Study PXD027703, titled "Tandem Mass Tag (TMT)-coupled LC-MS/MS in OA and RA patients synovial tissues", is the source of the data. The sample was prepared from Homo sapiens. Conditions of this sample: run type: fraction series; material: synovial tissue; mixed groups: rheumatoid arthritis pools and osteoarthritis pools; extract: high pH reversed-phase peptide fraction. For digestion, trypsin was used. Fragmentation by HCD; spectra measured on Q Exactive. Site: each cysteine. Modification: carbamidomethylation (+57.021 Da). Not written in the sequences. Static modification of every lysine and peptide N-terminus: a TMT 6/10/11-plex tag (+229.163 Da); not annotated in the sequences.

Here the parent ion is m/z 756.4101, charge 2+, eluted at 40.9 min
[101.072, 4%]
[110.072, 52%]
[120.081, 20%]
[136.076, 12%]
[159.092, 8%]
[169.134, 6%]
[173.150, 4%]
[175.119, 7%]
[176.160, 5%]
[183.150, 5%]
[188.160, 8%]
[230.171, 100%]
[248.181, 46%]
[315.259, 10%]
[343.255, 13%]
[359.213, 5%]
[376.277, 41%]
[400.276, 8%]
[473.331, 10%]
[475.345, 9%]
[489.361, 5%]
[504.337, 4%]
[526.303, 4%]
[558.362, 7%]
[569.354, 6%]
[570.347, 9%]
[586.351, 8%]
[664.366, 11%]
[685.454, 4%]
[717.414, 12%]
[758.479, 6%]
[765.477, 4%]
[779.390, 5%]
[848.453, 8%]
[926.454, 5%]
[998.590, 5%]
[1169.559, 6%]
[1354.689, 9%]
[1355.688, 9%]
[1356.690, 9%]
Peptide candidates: {"LGWFDCQK": "99%"}
PTMs: only the fixed ones; Theoretical neutral mass: 1510.8008 Da; Backbone bonds with an ion: 7 of 7; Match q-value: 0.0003; From protein: Exportin-7 (XPO7, Q9UIA9)
Assignments: 101.072: imm Q, 120.081: imm F, 159.092: imm W, 230.171: cleaved tag, 315.259: a1, 343.255: b1, 376.277: y1, 400.276: b2, 504.337: y2, 558.362: a3, 586.351: b3, 664.366: y3, 779.390: y4, 848.453: b5, 926.454: y5, 1169.559: y7